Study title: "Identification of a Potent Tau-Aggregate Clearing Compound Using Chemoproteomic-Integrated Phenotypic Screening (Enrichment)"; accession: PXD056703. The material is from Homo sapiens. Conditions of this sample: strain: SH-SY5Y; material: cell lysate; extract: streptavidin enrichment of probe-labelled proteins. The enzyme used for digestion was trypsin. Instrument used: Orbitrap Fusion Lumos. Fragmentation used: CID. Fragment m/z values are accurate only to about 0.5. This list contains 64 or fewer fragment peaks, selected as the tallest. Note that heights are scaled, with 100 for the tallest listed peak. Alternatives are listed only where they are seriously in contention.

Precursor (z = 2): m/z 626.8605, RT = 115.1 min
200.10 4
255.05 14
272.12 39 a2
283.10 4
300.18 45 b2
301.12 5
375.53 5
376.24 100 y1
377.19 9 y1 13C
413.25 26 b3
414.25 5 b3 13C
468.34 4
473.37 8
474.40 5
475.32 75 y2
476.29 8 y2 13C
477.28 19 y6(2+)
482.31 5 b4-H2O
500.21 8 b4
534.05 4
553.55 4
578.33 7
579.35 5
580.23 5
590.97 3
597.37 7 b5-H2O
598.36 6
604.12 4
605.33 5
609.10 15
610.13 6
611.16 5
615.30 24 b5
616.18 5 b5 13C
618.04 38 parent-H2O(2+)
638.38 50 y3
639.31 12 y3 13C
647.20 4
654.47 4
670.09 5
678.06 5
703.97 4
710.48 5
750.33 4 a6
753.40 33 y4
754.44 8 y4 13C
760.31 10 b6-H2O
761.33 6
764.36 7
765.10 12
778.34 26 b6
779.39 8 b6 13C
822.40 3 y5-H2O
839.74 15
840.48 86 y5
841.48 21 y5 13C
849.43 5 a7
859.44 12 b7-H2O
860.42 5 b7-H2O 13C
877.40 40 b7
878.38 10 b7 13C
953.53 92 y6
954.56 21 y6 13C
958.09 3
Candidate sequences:
1. WLLSDYVK(+229.16)	99%
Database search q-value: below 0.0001
Protein: Cleavage and polyadenylation specificity factor subunit 3 (CPSF3, Q9UKF6)
Measured neutral mass: 1251.706 Da
Residues the ladder does not order: W1-L2